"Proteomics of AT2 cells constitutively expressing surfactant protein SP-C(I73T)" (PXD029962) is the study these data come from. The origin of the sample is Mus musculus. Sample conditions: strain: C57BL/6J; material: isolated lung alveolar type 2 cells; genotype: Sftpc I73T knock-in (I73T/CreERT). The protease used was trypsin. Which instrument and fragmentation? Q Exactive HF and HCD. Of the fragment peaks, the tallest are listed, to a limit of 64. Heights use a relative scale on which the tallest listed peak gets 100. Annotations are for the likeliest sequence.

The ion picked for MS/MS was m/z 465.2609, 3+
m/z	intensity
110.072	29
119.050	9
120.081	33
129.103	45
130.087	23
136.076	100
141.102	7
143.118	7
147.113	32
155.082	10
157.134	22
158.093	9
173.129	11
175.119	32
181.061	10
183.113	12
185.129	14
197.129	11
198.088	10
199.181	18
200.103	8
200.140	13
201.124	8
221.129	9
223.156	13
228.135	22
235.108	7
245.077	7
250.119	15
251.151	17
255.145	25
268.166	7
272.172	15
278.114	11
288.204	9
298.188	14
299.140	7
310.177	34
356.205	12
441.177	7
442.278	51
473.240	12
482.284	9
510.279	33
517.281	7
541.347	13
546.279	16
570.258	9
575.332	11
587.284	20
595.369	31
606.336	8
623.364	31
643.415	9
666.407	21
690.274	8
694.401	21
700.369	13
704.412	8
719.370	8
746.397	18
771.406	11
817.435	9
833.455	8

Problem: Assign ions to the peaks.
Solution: y1 (147.113) | y2 (310.177) | y3 (473.240) | y4 (587.284) | y5 (700.369) | y6 (771.406) | b2 (200.103) | b3 (356.205) | b5 (510.279) | b6 (623.364) | b7 (694.401) | y1-H2O (129.103) | y1-NH3 (130.087) | y4-NH3 (570.258) | b6-NH3 (606.336) | a5 (482.284) | a6 (595.369) | a7 (666.407) | internal PGL (268.166) | internal NYY (441.177) | imm(Y) (136.076)

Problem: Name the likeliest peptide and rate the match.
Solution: AQRPGLALNYYK 0.99

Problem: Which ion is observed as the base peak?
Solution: Ion imm(Y) is the peak at m/z 136.076: the immonium ion of tyrosine.

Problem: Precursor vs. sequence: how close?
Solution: The mass error is +6.8 ppm, as the calculated m/z is 465.2577.

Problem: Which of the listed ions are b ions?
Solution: b2, b3, b5, b6 and b7.

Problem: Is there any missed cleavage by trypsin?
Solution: The peptide contains none.